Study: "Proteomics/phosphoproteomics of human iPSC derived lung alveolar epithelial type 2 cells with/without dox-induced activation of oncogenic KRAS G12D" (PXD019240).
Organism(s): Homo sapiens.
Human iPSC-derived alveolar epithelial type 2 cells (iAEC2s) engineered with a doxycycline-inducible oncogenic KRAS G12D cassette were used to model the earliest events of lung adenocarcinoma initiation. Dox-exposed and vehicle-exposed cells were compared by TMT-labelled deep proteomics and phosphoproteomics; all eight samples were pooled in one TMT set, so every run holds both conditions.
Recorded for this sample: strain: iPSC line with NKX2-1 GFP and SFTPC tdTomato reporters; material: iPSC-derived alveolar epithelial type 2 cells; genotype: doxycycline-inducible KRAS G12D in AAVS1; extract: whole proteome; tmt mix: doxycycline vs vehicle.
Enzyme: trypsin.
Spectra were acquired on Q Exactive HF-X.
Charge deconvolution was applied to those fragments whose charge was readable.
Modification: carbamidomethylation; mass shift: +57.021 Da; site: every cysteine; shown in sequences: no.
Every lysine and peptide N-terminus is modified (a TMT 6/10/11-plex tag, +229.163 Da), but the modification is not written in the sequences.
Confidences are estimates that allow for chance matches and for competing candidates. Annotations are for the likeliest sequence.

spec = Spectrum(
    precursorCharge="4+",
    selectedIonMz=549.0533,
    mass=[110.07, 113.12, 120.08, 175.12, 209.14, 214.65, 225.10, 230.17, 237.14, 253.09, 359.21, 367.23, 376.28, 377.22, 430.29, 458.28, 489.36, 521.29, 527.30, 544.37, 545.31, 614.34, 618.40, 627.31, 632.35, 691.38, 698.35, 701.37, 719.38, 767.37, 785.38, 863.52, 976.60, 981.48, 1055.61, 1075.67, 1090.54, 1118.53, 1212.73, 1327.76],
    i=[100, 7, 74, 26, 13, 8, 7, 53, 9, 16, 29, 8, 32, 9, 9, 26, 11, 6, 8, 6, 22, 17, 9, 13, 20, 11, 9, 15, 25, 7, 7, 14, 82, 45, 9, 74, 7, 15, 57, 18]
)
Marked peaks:
y1	175.12
y3	377.22
y5	863.52
y6	976.60
y7	1075.67
y8	1212.73
y9	1327.76
y11^3	521.29
b1	359.21
b2	458.28
b3	545.31
b4	632.35
b5	719.38
b7	981.48
b8	1118.53
b3-H2O	527.30
b4-H2O	614.34
b5-H2O	701.37
a2	430.29
a5	691.38
a8	1090.54
internal HV-CO	209.14
internal DH-CO	225.10
internal HV	237.14
internal DH	253.09
immonium H	110.07
immonium F	120.08
intact tag	230.17
Call: EVSSSFDHVIKETTR, 0.99
PTMs: only the fixed ones
Chemical formula: C90[13C]8H159N23[15N]2O31
Monoisotopic mass: 2192.1843 Da
Mass error: -0.1 ppm
Bonds covered: 12 of 14
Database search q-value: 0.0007
Neutral mass: 2192.184 Da